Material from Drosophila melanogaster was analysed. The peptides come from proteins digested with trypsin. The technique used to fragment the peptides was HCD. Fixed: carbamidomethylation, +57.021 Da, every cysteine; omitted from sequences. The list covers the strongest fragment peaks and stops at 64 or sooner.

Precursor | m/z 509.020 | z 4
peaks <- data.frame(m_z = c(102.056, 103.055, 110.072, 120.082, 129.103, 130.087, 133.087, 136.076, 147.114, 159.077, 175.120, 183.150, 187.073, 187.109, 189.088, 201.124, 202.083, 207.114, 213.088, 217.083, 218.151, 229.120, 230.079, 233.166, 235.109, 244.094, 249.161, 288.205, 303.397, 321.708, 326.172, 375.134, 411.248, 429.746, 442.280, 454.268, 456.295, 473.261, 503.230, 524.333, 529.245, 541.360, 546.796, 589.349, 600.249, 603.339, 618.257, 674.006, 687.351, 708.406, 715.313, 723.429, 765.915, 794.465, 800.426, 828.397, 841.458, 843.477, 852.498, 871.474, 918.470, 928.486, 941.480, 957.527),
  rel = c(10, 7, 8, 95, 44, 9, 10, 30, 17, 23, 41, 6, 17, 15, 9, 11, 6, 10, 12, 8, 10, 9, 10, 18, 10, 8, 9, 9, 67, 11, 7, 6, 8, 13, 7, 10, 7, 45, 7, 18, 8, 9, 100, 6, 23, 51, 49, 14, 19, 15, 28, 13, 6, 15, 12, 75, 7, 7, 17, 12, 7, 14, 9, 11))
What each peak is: 546.796 y9++; 120.082 F immonium; 828.397 b8; 603.339 y10++; 618.257 b6; 473.261 y8++; 175.120 y1; 715.313 b7; 159.077 a2; 600.249 b6-H2O; 524.333 y4-NH3; 187.073 b2; 708.406 y12++; 928.486 y8-NH3; 429.746 y7++; 213.088 int DP; 321.708 y5++; 454.268 int KDPL; 235.109 int FS; 102.056 E immonium; 207.114 int FS-CO; 941.480 b9; 541.360 y4; 189.088 int SE-CO; 244.094 b3; 217.083 int SE; 841.458 y7-NH3; 326.172 int DPL; 503.230 b5; 375.134 b4; 765.915 y13++
Putative peptide: DAGMKDPLIFSSETPLRR
Estimated confidence: very strong
Competing matches: none close
Calculated mass: 2032.0412 Da
Explained intensity: 62%
Bond coverage: 13 of 17
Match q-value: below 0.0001
Protein match: Carbonic anhydrase (CAHbeta, Q9VHJ5)
Species: Drosophila melanogaster
Probable co-eluting peptide: NDLDLYANVVHVR/3 at m/z 509.94, with 230.079 b2; 411.248 y3; 723.429 y6; 794.465 y7; 957.527 y8